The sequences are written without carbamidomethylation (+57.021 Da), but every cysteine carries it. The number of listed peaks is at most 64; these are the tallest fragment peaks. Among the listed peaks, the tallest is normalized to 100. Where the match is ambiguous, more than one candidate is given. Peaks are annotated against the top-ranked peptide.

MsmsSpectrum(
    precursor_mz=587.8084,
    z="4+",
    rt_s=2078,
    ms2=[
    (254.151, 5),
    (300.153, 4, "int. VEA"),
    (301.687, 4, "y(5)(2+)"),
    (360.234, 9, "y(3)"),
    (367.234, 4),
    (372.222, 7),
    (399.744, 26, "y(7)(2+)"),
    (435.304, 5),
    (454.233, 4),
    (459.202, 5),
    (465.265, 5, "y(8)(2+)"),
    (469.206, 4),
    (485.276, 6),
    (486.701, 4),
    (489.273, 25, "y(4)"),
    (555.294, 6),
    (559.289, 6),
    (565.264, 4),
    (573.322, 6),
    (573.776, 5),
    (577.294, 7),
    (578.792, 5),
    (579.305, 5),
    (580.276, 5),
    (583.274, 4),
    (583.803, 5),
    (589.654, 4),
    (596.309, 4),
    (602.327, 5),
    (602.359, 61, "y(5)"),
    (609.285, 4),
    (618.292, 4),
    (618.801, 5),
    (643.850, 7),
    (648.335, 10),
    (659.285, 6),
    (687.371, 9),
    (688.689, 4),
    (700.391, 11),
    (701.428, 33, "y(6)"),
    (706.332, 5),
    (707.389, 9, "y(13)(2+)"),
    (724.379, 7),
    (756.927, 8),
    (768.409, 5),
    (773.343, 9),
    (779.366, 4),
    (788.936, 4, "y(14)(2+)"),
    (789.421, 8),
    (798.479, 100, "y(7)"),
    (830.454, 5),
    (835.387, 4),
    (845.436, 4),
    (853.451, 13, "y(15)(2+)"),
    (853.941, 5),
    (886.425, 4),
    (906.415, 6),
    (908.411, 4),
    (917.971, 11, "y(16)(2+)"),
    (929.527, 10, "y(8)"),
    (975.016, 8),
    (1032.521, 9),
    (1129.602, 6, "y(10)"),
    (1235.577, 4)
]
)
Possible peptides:
1. LATDLEEYGKVEAMPVLEGKR, 99%
Molecular formula: C103H170N26O34S; Explained intensity: 54%; Bond coverage: 11 of 20; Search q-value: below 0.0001

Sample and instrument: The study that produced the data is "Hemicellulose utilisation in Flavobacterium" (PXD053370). Sample from Flavobacterium sp. F52. Conditions of this sample: strain: DSM2064 (UW101); material: whole cells; medium: minimal A medium with glucose. Protein digestion was performed with trypsin. Acquisition instrument: Orbitrap Fusion.